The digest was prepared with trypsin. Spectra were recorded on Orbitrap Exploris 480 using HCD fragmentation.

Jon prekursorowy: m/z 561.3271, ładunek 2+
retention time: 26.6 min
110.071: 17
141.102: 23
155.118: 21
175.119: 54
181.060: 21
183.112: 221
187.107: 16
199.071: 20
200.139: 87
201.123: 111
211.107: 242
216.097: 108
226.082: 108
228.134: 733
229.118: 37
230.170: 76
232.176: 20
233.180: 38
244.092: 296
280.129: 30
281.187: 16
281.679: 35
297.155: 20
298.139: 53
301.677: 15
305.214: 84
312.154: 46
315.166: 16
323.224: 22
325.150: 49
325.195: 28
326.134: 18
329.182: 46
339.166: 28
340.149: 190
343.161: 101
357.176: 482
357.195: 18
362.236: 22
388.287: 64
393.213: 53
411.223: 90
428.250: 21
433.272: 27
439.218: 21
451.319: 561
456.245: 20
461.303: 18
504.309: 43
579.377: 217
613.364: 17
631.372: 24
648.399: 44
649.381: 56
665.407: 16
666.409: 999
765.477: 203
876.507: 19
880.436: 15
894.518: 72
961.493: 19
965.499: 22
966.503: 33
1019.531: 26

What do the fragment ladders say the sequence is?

With m/z 561.3271 and charge 2+, the precursor has a neutral mass of 1120.640 Da.

y-ion ladder, read starting at the C-terminus, from H2O plus a proton (19.018):
y1 451.319: +432.301 = K(+304.21)
y2 579.377: +128.058 = Q
y3 666.409: +87.032 = S
y4 765.477: +99.068 = V
y5 894.518: +129.041 = E
Whole peptide (MH+) minus the last y ion: 227.13 = a gap consistent with A + R, or L/I + N, or Q + V

b series from the N-terminal end, starting value H+ (1.007):
b2 228.134: +227.127 = a gap consistent with A + R, or L/I + N, or Q + V
b3 357.176: +129.042 = E
b4 456.245: +99.069 = V
Delta mass, final b ion to full peptide (MH+ minus water): 647.39 = an unread stretch

These steps get as far as (227.127 Da)EVSQK(+304.21), leaving the gaps open.

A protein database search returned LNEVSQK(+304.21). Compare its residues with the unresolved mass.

227.127 = LN (calculated 227.127)
Calculated mass 1120.641 Da; observed 1120.640 Da.

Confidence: confident
Ion assignments: 187.107 internal-VS; 200.139 a2; 201.123 internal-EV-CO; 211.107 b2-NH3; 216.097 internal-SQ; 226.082 internal-NE-H2O; 228.134 b2; 229.118 internal-EV; 244.092 internal-NE; 297.155 internal-VSQ-H2O; 305.214 cleaved tag; 315.166 internal-VSQ; 325.150 internal-NEV-H2O; 329.182 a3; 339.166 b3-H2O; 340.149 b3-NH3; 343.161 internal-NEV; 357.176 b3; 428.250 a4; 439.218 b4-NH3; 451.319 y1; 456.245 b4; 579.377 y2; 648.399 y3-H2O; 649.381 y3-NH3; 666.409 y3; 765.477 y4; 876.507 y5-H2O; 894.518 y5